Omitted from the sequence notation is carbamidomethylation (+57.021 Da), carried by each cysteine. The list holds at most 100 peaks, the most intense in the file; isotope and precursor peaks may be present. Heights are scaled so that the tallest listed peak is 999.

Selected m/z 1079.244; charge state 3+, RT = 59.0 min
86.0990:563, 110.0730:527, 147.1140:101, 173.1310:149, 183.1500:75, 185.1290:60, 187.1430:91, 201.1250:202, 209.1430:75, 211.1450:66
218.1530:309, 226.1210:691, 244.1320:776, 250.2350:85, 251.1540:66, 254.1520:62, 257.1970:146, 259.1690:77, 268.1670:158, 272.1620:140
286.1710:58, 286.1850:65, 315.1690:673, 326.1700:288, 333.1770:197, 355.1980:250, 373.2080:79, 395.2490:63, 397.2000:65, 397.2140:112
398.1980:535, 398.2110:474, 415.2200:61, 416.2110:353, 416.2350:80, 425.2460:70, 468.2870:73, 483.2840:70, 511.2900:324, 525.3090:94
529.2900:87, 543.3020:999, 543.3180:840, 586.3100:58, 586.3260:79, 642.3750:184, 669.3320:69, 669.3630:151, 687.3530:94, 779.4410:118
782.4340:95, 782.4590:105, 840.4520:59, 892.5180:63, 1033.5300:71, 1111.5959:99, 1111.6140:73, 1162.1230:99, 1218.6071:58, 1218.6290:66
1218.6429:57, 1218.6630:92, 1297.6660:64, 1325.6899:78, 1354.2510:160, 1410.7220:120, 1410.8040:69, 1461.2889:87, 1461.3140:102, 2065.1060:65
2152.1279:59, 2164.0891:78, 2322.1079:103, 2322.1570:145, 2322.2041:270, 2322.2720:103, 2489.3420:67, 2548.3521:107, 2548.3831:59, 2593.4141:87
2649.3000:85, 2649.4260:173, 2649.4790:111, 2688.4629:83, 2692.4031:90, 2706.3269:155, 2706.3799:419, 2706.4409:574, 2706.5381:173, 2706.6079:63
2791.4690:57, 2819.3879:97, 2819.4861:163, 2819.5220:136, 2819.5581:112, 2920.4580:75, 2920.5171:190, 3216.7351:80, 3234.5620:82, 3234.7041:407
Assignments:
- 147.11: y1 +K
- 218.15: y2 +A
- 333.18: y3 +D
- 543.32: y5 +PL
- 272.16: y5++
- 642.38: y6 +V
- 779.44: y7 +H
- 892.52: y8 +L
- 1410.72: y13
- 1162.12: y22++
- 1218.64: y23++ +L
- 1325.69: y25++ +TL
- 1354.25: y26++ +G
- 1461.29: y28++ +TL
- 244.13: b2 +[+43.0058]-SL
- 315.17: b3 +A
- 416.21: b4 +T
- 529.29: b5 +L
- 586.33: b6 +G
- 1297.67: b25++
- 201.13: y2-NH3
- 525.31: y5-H2O
- 226.12: b2-H2O
- 398.20: b4-H2O
- 511.29: b5-H2O
- 669.36: b7-H2O
- 782.43: b8-H2O
- 183.15: int PL-CO
- 185.13: int LA
- 211.15: int PL
- 326.17: int PLD
- 373.21: int TLGT
- 86.10: imm(L/I)
- 110.07: imm(H)
Putative peptide: [+43.0058]-SLATLGTLLGLADRVDVSASCSLLHVPLDAK, probability 90%
Bond coverage: 15 of 30 | Observed mass: 3234.710 Da

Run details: Sample species: Streptomyces globisporus. Mycelium sonicated in ammonium bicarbonate, TCA/acetone precipitation, DTT reduction, iodoacetamide alkylation, trypsin/LysC digestion; microflow C18 LC (90 min gradient) on a TripleTOF 5600, positive ESI, data-dependent acquisition. Recorded for this sample: material: mycelium; setting: rhizosphere isolate of wild medicinal plants; medium: ISP-4 broth; time: 3 days growth; extract: intracellular proteins, tryptic digest. Protease: trypsin. Recorded on TripleTOF 5600.